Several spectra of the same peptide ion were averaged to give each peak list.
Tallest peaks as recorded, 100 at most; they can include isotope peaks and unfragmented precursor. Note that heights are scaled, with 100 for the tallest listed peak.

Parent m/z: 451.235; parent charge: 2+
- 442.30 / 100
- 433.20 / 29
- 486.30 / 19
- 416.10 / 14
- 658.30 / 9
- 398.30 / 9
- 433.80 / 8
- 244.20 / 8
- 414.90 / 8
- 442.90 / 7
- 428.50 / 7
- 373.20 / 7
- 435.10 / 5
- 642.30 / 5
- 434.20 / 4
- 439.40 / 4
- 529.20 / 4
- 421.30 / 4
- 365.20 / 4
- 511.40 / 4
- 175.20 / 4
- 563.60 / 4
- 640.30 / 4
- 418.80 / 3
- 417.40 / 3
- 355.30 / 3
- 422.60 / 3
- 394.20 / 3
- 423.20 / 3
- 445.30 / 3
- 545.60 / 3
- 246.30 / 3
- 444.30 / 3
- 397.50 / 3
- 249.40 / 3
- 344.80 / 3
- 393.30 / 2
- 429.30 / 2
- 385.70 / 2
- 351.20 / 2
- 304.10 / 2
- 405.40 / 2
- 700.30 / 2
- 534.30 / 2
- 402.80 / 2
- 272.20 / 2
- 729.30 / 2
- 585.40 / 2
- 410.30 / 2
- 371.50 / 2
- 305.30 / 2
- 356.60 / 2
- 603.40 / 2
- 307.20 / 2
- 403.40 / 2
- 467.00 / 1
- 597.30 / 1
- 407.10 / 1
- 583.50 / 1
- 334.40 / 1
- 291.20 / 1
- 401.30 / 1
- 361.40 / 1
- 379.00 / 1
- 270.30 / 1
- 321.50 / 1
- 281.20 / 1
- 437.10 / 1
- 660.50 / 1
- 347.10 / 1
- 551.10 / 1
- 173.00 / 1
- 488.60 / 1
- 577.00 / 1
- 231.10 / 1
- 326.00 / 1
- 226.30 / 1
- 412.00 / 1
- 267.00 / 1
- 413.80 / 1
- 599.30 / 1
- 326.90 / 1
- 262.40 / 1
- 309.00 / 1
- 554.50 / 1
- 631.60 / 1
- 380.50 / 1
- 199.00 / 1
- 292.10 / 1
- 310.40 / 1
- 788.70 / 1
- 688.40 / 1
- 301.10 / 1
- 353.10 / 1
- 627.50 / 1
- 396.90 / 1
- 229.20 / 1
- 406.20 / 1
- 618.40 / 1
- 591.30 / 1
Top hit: DGSGVLEPK - 99%
Mods: none | Molecular formula: C38H64N10O15 | Matched intensity: 47% | Bonds covered: 5 of 8 | From protein: Uncharacterized protein C14G10.02 (SPCC14G10.02, O74415) | Location: 1278-1286 | Organism: Schizosaccharomyces pombe | Residues whose order the peaks leave open: D1-G2, G4-V5, P8-K9
Fragment matches:
y2: 244.20
y7^2: 365.20
y3: 373.20
b5-18: 398.30
b5: 416.10
precursor-18^2: 442.30
y4: 486.30
b6: 529.20
b7-18: 640.30
y6: 642.30
b7: 658.30

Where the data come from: Sample origin: Schizosaccharomyces pombe. MS2 fragmentation method: CID. Fragments were measured at unit resolution, so match them within 0.5 m/z.